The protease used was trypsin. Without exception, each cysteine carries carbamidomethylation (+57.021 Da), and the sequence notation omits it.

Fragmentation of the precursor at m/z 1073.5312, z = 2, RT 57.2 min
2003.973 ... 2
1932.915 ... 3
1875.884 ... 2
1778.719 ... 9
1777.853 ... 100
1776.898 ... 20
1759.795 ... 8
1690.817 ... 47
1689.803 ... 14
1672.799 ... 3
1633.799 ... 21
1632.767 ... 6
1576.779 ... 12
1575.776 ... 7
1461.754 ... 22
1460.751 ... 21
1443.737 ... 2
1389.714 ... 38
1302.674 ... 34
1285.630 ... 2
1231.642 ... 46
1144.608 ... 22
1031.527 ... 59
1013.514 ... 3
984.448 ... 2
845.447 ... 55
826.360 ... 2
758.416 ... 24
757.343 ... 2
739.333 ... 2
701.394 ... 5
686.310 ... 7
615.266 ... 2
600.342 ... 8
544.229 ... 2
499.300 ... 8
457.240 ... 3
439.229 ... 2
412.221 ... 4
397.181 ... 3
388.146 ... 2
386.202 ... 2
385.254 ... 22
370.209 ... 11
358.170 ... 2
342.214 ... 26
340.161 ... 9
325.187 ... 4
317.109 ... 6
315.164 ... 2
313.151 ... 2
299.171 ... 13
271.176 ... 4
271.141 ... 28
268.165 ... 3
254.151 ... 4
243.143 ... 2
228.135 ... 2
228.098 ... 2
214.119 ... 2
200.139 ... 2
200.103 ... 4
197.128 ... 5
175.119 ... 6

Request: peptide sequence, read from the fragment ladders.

The precursor, m/z 1073.5312 with charge state 2+, has neutral mass 2145.048 Da.

From the C-terminus, the y series, with water plus one proton (19.018) as its origin:
y1 175.119: +156.101 = R
y3 385.254: +210.135 = perhaps L/I + P (order unknown)
y4 499.300: +114.046 = N
y5 600.342: +101.042 = T
y6 701.394: +101.052 = T
y7 758.416: +57.022 = G
y8 845.447: +87.031 = S
y9 1031.527: +186.080 = W
y10 1144.608: +113.081 = L/I
y11 1231.642: +87.034 = S
y12 1302.674: +71.032 = A
y13 1389.714: +87.040 = S
y14 1460.751: +71.037 = A
y15 1575.776: +115.025 = D
y 1689.803: +114.027 = perhaps N, or G + G
y 1932.915: +243.112 = perhaps D + K, or G + W (order unknown)
From the last y ion to the whole peptide (MH+): 213.14 = perhaps G + R (order unknown)

Starting from a proton (1.007), the b series reads from the N-terminus:
b 214.119: +213.112 = perhaps G + R, or N + V (order unknown)
b 271.141: +57.022 = G
b 370.209: +99.068 = V
b 457.240: +87.031 = S
b 686.310: +229.070 = perhaps D + N (order unknown)
b 757.343: +71.033 = A

Together the steps give <gap 213.112>GVS<gap 114.027>DASASLWSGTTN<gap 210.135>R, with each open stretch written as its mass. Each L may be isoleucine.

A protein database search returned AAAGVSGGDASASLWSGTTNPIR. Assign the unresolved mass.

The gap of 213.112 is AAA, calculated 213.111.
The gap of 114.027 is GG, calculated 114.043.
The gap of 210.135 is PI, calculated 210.137.
Calculated mass 2145.045 Da; observed 2145.048 Da.

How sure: high, 99%
Fragment assignments:
- y1, 175.119
- y3, 385.254
- y4, 499.300
- y5, 600.342
- y6, 701.394
- y7, 758.416
- y8, 845.447
- y9, 1031.527
- y10, 1144.608
- y11, 1231.642
- y12, 1302.674
- y13, 1389.714
- y14, 1460.751
- y15, 1575.776
- y17, 1689.803
- y20, 1932.915
- y21, 2003.973
- b3, 214.119
- b4, 271.141
- b5, 370.209
- b6, 457.240
- b9, 686.310
- b10, 757.343
- y2-NH3, 271.176
- y9-H2O, 1013.514
- y14-NH3, 1443.737
- y17-NH3, 1672.799
- b6-H2O, 439.229
- b10-H2O, 739.333
- b11-H2O, 826.360
- b13-H2O, 984.448
- a4, 243.143
- a5, 342.214
- internal AAG, 200.103
- internal AGV, 228.135
- internal AAGV, 299.171
- internal TNP, 313.151
- internal AGVS, 315.164
- internal SGGD, 317.109
- internal NPI, 325.187
- y14 isotope, 1461.754
- y15 isotope, 1576.779